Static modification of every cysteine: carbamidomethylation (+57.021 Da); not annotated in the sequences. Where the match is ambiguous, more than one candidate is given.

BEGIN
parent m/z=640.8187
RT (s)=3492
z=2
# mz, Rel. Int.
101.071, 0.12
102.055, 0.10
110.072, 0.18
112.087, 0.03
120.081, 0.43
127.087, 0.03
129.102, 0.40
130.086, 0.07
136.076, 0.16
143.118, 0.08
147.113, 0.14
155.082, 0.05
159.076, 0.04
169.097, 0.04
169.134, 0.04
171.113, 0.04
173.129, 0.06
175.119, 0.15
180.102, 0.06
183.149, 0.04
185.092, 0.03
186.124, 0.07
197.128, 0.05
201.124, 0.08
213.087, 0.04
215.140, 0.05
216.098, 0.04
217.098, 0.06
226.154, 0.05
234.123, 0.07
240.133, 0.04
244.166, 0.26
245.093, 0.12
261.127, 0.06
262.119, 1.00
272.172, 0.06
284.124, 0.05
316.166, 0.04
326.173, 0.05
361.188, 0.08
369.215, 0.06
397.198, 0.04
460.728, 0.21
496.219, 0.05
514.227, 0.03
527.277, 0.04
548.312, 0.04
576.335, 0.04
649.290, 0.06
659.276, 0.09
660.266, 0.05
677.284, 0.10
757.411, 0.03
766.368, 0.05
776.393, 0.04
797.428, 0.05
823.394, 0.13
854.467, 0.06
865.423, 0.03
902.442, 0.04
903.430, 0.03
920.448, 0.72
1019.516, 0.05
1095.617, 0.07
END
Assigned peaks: F immonium at 120.081; int(PG-28) at 127.087; y1-18 at 129.102; y1-17 at 130.086; Y immonium at 136.076; y1 at 147.113; int(PG) at 155.082; int(VP-28) at 169.134; int(VP) at 197.128; int(NT) at 216.098; y2-18 at 226.154; a2 at 234.123; y2 at 244.166; b2-17 at 245.093; b2 at 262.119; b3 at 361.188; y9^2+ at 460.728; int(PGSGNT) at 514.227; y7 at 766.368; y8 at 823.394; y9-18 at 902.442; y9-17 at 903.430; y9 at 920.448; y10 at 1019.516
Possible peptides:
* FNVPGSGNTYPK, high
Precursor mass error: +2.5 ppm
Intensity explained: 64%
Organism: Homo sapiens
Neutral mass: 1279.623 Da
Termini: one end was not made by the enzyme
Residues whose order the peaks leave open: F1-N2, S6-Y10

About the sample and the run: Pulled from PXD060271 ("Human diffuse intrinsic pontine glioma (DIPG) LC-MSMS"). Source species: Homo sapiens. enzyme=trypsin. Instrument: Q Exactive HF, HCD.